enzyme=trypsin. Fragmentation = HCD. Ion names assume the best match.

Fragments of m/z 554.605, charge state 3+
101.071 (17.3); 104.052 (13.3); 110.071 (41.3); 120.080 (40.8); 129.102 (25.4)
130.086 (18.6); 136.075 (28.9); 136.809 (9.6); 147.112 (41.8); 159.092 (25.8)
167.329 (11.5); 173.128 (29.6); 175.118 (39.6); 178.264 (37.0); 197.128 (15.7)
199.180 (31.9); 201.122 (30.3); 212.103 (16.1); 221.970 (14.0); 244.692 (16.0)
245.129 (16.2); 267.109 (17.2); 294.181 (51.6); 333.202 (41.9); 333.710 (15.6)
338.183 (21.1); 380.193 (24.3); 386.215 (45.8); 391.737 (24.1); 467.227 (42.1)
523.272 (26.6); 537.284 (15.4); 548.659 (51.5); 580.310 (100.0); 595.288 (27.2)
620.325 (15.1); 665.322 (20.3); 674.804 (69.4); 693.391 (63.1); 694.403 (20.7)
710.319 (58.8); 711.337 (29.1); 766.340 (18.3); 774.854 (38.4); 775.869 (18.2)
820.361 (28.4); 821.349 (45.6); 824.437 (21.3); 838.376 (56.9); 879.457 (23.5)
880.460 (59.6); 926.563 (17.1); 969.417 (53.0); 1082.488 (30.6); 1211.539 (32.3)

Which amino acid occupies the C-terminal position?
That is lysine (K).

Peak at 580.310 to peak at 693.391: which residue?
Spacing 113.081 -> leucine or isoleucine (L/I), residue mass 113.084.

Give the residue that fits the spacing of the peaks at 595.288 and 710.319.
The gap is 115.031, which matches aspartate (D), residue mass 115.027.

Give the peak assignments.
y1 +K = 147.112, y2 +F = 294.181, y4 +DW = 595.288, y5 +D = 710.319, y6 +Q = 838.376, y7 +M = 969.417, y8 +I = 1082.488, y9 +E = 1211.539, y10++ +H = 674.804, y12++ +SI = 774.854, b2 +IS = 201.122, b5 +IHE = 580.310, b6 +I = 693.391, b7 +M = 824.437, y1-H2O = 129.102, y1-NH3 = 130.086, y6-H2O = 820.361, y6-NH3 = 821.349, y12-NH3++ = 766.340, a2 = 173.128, int(HE) = 267.109, int(SIH) = 338.183, int(IHE) = 380.193, int(SIHE) = 467.227, Q immonium = 101.071, M immonium = 104.052, H immonium = 110.071, F immonium = 120.080, W immonium = 159.092

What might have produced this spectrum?
ISIHEIMQDDWFK - 99%

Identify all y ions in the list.
y1, y2, y4, y5, y6, y7, y8, y9, y10 and y12.

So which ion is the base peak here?
The peak at m/z 580.310 is b5: the first 5 residues (ISIHE), charge 1+.

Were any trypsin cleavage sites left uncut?
No site was missed.

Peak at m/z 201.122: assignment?
The peak at m/z 201.122 belongs to b2, i.e. the first 2 residues (IS), charge 1+.